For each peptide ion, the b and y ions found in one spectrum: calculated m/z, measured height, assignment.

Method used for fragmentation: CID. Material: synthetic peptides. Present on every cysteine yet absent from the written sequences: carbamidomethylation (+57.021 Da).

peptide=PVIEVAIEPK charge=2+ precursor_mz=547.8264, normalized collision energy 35
mz[197.128]=21 <b2>
mz[244.166]=18 <y2>
mz[279.168]=1 <y5²⁺>
mz[310.213]=9 <b3>
mz[373.208]=9 <y3>
mz[393.224]=2 <y7²⁺>
mz[439.255]=15 <b4>
mz[449.766]=2 <y8²⁺>
mz[486.292]=10 <y4>
mz[499.300]=1 <y9²⁺>
mz[538.324]=9 <b5>
mz[557.329]=21 <y5>
mz[609.361]=13 <b6>
mz[656.398]=27 <y6>
mz[722.445]=13 <b7>
mz[785.440]=38 <y7>
mz[851.487]=18 <b8>
mz[898.524]=100 <y8>
mz[948.540]=1 <b9>
mz[997.593]=7 <y9>

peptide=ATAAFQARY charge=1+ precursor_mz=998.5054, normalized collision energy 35
mz[315.166]=4 <b4>
mz[338.182]=2 <y2>
mz[409.219]=9 <y3>
mz[462.235]=11 <b5>
mz[537.278]=9 <y4>
mz[590.293]=11 <b6>
mz[661.330]=11 <b7>
mz[684.346]=8 <y5>
mz[755.383]=14 <y6>
mz[817.432]=100 <b8>
mz[826.421]=14 <y7>
mz[927.468]=3 <y8>

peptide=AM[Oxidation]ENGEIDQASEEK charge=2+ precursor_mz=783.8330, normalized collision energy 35
mz[219.080]=1 <b2>
mz[276.155]=9 <y2>
mz[348.122]=7 <b3>
mz[405.198]=8 <y3>
mz[462.165]=7 <b4>
mz[492.230]=43 <y4>
mz[519.187]=4 <b5>
mz[553.254]=1 <y10²⁺>
mz[563.267]=39 <y5>
mz[610.276]=1 <y11²⁺>
mz[648.229]=17 <b6>
mz[674.797]=12 <y12²⁺>
mz[691.326]=30 <y6>
mz[748.315]=7 <y13²⁺>
mz[761.313]=28 <b7>
mz[806.353]=100 <y7>
mz[876.340]=18 <b8>
mz[919.437]=66 <y8>
mz[1004.399]=13 <b9>
mz[1048.479]=14 <y9>
mz[1075.436]=20 <b10>
mz[1105.501]=34 <y10>
mz[1162.468]=7 <b11>
mz[1219.544]=28 <y11>
mz[1291.511]=9 <b12>
mz[1348.586]=42 <y12>
mz[1420.553]=9 <b13>

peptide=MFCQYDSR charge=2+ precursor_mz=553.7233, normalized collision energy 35
mz[175.119]=1 <y1>
mz[262.151]=32 <y2>
mz[270.624]=1 <y4²⁺>
mz[279.116]=21 <b2>
mz[377.178]=13 <y3>
mz[414.669]=42 <y6²⁺>
mz[439.147]=21 <b3>
mz[488.203]=23 <y7²⁺>
mz[540.241]=23 <y4>
mz[567.205]=9 <b4>
mz[668.300]=33 <y5>
mz[730.269]=6 <b5>
mz[828.331]=100 <y6>
mz[845.296]=27 <b6>
mz[932.328]=1 <b7>
mz[975.399]=15 <y7>

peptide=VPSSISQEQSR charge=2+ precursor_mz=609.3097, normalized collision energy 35
mz[175.119]=1 <y1>
mz[197.128]=2 <b2>
mz[262.151]=3 <y2>
mz[284.160]=2 <b3>
mz[324.159]=1 <y5²⁺>
mz[371.193]=2 <b4>
mz[390.210]=6 <y3>
mz[424.217]=1 <y7²⁺>
mz[484.277]=7 <b5>
mz[511.249]=2 <y9²⁺>
mz[519.252]=9 <y4>
mz[559.775]=100 <y10²⁺>
mz[571.309]=2 <b6>
mz[647.311]=8 <y5>
mz[699.367]=2 <b7>
mz[734.343]=54 <y6>
mz[828.410]=3 <b8>
mz[847.427]=10 <y7>
mz[934.459]=11 <y8>
mz[956.468]=2 <b9>
mz[1021.491]=23 <y9>
mz[1043.500]=1 <b10>
mz[1118.544]=2 <y10>

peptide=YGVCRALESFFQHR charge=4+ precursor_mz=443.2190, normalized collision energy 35
mz[147.417]=7 <y3³⁺>
mz[156.593]=2 <y2²⁺>
mz[175.119]=10 <y1>
mz[220.622]=1 <y3²⁺>
mz[221.092]=16 <b2>
mz[245.463]=5 <y5³⁺>
mz[274.473]=1 <y6³⁺>
mz[294.156]=12 <y4²⁺>
mz[312.178]=18 <y2>
mz[317.487]=2 <y7³⁺>
mz[318.650]=3 <b5²⁺>
mz[320.160]=4 <b3>
mz[354.168]=1 <b6²⁺>
mz[355.182]=2 <y8³⁺>
mz[367.690]=6 <y5²⁺>
mz[411.206]=17 <y6²⁺>
mz[430.895]=4 <y10³⁺>
mz[440.236]=1 <y3>
mz[475.728]=11 <y7²⁺>
mz[480.191]=1 <b4>
mz[484.238]=58 <y11³⁺>
mz[517.261]=100 <y12³⁺>
mz[518.748]=12 <b9²⁺>
mz[532.270]=8 <y8²⁺>
mz[532.586]=8 <b13³⁺>
mz[567.788]=2 <y9²⁺>
mz[587.305]=18 <y4>
mz[592.282]=6 <b10²⁺>
mz[636.292]=1 <b5>
mz[645.839]=1 <y10²⁺>
mz[665.816]=1 <b11²⁺>
mz[707.329]=1 <b6>
mz[725.854]=5 <y11²⁺>
mz[729.845]=2 <b12²⁺>
mz[734.373]=3 <y5>
mz[775.388]=1 <y12²⁺>
mz[798.375]=1 <b13²⁺>
mz[820.413]=1 <b7>
mz[821.405]=3 <y6>
mz[949.456]=1 <b8>
mz[950.448]=1 <y7>
mz[1036.488]=1 <b9>
mz[1183.556]=1 <b10>